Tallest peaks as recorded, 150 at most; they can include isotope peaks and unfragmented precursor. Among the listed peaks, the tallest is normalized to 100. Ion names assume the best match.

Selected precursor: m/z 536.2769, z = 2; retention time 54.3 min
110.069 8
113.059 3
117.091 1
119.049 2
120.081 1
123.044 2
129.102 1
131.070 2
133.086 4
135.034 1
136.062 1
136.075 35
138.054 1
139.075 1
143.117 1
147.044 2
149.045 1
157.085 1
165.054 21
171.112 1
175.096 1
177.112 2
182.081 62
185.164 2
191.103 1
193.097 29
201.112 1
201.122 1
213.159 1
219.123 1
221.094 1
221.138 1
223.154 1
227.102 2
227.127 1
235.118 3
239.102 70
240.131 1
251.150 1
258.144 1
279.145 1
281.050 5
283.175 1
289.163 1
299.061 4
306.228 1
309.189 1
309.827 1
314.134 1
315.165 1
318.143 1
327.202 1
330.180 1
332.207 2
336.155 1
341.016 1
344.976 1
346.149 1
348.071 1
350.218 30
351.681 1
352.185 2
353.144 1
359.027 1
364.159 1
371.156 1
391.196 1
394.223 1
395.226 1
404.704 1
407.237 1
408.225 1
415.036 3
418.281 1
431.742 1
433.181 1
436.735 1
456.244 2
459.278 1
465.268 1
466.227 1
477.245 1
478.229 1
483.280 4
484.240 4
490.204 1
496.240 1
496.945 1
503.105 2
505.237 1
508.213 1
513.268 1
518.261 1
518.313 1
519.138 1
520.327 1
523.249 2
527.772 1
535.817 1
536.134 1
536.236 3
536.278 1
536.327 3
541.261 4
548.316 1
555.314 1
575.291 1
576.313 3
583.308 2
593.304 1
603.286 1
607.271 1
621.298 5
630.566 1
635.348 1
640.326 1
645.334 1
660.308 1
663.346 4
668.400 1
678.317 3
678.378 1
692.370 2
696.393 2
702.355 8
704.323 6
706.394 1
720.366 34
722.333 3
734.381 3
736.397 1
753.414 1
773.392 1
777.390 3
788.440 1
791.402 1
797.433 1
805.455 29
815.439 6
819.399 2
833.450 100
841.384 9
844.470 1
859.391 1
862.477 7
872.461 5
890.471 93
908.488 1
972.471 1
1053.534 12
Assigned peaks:
y1 +Y	182.08
y2 +G	239.10
y3 +L	352.19
y5 +SG	496.24
y7 +PE	722.33
y8 +H	859.39
y9 +L	972.47
b2 +VL	213.16
b3 +H	350.22
b5 +PE	576.31
b6 +S	663.35
b7 +G	720.37
b8 +L	833.45
b9 +G	890.47
y2-H2O	221.09
y4-H2O	391.20
y5-H2O	478.23
y6-H2O	607.27
y7-H2O	704.32
y8-H2O	841.38
b3-H2O	332.21
b6-H2O	645.33
b7-H2O	702.36
b7-H2O^2+	351.68
b8-H2O	815.44
b8-H2O^2+	408.23
b9-H2O	872.46
b9-H2O^2+	436.74
a2	185.16
a5	548.32
a6	635.35
a7	692.37
a8	805.46
a9	862.48
precursor^2+	536.28
internal GL-CO	143.12
internal GL	171.11
internal LH-CO	223.15
internal PE	227.10
internal HP	235.12
internal LH	251.15
internal SGL	258.14
internal PES	314.13
internal SGLG	315.17
internal HPE-H2O	346.15
internal HPE	364.16
internal PESG	371.16
internal LHPE	477.25
internal PESGL	484.24
internal PESGLG	541.26
imm(H)	110.07
imm(Y)	136.08
Best hit: VLHPESGLGY
Chance of being right: 0.99
Other candidates: none close
PTMs: none
Calculated mass: 1070.5397 Da
Mass error: -0.4 ppm
Backbone bonds with an ion: 8 of 9
Protein: Terminal nucleotidyltransferase 5B (TENT5B, Q96A09)
Location: 114-123
Species: Homo sapiens
Order taken from the database: P4-E5

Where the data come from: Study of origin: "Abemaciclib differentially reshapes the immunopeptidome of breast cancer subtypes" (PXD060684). Taxon: Homo sapiens. Recorded for this sample: strain: CAMA-1; material: cell line; health: breast adenocarcinoma (HR+); treatment: abemaciclib. The experiment did not involve protease digestion of the sample. The peptides were measured on LTQ FT.